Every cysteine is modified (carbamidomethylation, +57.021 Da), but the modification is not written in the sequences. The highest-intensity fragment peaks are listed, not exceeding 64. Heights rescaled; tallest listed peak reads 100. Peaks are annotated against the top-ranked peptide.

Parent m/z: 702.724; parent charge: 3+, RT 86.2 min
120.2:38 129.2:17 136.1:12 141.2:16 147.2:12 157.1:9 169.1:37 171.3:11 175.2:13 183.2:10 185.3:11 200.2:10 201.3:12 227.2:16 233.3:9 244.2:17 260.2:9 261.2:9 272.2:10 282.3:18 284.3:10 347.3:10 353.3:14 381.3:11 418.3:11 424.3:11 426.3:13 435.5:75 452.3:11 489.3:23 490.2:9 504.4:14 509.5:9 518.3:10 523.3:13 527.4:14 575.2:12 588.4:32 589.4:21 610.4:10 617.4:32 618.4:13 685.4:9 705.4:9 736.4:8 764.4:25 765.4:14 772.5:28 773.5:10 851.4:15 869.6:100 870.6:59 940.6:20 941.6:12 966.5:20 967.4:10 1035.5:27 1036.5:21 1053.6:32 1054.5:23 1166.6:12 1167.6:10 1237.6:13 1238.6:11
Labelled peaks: 147.2 is y1+ +K | 260.2 is y2+ +I | 347.3 is y3+ +S | 418.3 is y4+ +A | 489.3 is y5+ +A | 588.4 is y6+ +V | 772.5 is y8+ +AI | 869.6 is y9+ +P | 435.5 is y9++ | 940.6 is y10+ +A | 244.2 is b2+ +SR | 171.3 is b3++ +P | 504.4 is b4+ +Y | 617.4 is b5+ +L | 764.4 is b6+ +F | 851.4 is b7+ +S | 426.3 is b7++ | 966.5 is b8+ +N(+0.98) | 1166.6 is b10+ +SL | 1237.6 is b11+ +A | 1035.5 is b9-H2O+ | 610.4 is b11-H2O++ | 527.4 is y11++ or b9++ | 1053.6 is b9+ or y11+ | 120.2 is F immonium | 136.1 is Y immonium | 490.2 is y5+ isotope | 618.4 is b5+ isotope | 765.4 is b6+ isotope | 773.5 is y8+ isotope | 870.6 is y9+ isotope | 941.6 is y10+ isotope | 967.4 is b8+ isotope | 1167.6 is b10+ isotope | 1238.6 is b11+ isotope
Call: SRPYLFSN(+0.98)SLAPAIVAASIK
Estimated confidence: 0.90
Chemical formula: C97H156N24O28
Explained intensity: 67%
Observed mass: 2105.150 Da

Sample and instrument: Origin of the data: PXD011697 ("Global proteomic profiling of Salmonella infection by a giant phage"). Material from Salmonella phage SPN3US was analysed. Sample conditions: material: cells; medium: M9CA medium with glucose. The peptides come from proteins digested with trypsin. What were the spectra measured on? Orbitrap Fusion Lumos. The fragment scans are low resolution (about ±0.5 m/z).